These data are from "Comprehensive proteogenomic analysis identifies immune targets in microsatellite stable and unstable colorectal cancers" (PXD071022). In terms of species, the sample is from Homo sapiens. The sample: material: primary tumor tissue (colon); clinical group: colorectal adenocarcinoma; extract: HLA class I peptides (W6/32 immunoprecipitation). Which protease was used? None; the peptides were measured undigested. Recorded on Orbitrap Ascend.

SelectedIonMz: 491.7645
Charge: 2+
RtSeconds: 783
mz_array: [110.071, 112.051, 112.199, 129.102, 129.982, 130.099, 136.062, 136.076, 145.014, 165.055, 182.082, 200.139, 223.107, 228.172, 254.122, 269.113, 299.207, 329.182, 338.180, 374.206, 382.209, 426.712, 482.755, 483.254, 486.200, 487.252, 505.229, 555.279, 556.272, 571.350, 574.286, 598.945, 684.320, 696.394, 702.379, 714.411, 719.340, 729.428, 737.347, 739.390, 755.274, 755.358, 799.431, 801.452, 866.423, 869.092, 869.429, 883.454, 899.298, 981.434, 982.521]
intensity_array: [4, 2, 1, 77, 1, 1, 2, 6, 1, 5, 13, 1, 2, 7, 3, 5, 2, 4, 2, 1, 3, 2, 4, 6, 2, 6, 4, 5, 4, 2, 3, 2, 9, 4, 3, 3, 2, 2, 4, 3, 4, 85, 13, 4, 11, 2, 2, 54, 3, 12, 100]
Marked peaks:
136.076	imm(Y)
182.082	y1
200.139	internal KA
228.172	b2
269.113	y2
299.207	b3
329.182	internal KAE
374.206	internal KASS
482.755	parent-18^2
483.254	parent-17^2
555.279	y5
684.320	y6
714.411	b7
737.347	y7-18
755.358	y7
801.452	b8
866.423	y8-17
883.454	y8
982.521	parent
Best candidate: VKAEKASSY
Certainty: 99%
Mass error: +1.4 ppm | Share of listed intensity explained: 65% | Cleavages seen: 6 of 8 | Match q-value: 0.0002 | Precursor neutral mass: 981.514 Da